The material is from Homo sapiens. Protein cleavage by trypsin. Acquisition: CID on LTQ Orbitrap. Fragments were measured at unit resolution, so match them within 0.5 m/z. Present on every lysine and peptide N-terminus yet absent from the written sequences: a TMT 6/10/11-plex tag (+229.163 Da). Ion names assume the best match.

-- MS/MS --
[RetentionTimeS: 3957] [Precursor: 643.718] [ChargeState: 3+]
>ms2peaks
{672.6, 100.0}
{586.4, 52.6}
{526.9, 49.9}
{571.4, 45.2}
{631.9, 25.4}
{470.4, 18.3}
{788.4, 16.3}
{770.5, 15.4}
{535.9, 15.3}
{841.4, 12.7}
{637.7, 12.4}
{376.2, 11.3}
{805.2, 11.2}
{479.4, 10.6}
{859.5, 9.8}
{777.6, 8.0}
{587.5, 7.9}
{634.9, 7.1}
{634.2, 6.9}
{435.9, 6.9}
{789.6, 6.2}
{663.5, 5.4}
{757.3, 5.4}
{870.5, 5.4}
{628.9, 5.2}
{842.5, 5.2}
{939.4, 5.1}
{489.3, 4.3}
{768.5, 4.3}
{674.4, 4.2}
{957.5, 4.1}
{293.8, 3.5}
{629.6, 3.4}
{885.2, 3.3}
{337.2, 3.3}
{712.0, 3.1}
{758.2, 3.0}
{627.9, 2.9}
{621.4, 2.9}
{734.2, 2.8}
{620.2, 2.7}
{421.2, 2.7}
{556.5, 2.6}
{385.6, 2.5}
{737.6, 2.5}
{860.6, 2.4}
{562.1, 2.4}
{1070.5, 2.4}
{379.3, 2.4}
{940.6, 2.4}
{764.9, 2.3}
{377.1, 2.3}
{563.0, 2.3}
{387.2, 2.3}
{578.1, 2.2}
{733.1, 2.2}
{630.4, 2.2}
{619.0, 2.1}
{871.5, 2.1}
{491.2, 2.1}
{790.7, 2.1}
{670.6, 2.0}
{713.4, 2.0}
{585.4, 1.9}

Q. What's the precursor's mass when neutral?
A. From (m/z − 1.00728) × 3 we get 1928.132 Da.

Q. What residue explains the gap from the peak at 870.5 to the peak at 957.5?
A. The gap comes to 87.0. The residue that fits is serine (S), residue mass 87.0.

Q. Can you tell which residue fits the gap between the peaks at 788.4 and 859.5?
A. A residue mass of 71.0, that of alanine (A), matches the observed gap of 71.1.

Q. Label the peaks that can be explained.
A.
y1 376.2
y2 489.3
y3 586.4
y5 788.4
y6 859.5
b5 757.3
b6 870.5
b7 957.5
b7^2 479.4
b8 1070.5
b8^2 535.9
b9^2 571.4
b11^2 672.6
y6-H2O 841.4
b7-H2O^2 470.4
b8-H2O^2 526.9
prec-H2O^3 637.7
y1 iso1 377.1
y3 iso1 587.5
b5 iso1 758.2
y6-H2O iso1 842.5
y6 iso1 860.6
b6 iso1 871.5

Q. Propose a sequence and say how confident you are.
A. AQSLQLSLADSPLK
Confidence: 99%

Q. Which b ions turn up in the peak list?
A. b5, b6, b7, b8, b9 and b11.

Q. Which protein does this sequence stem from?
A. Coiled-coil domain-containing protein 71 (CCDC71, Q8IV32), residues 198 to 211.

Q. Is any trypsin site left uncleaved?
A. None.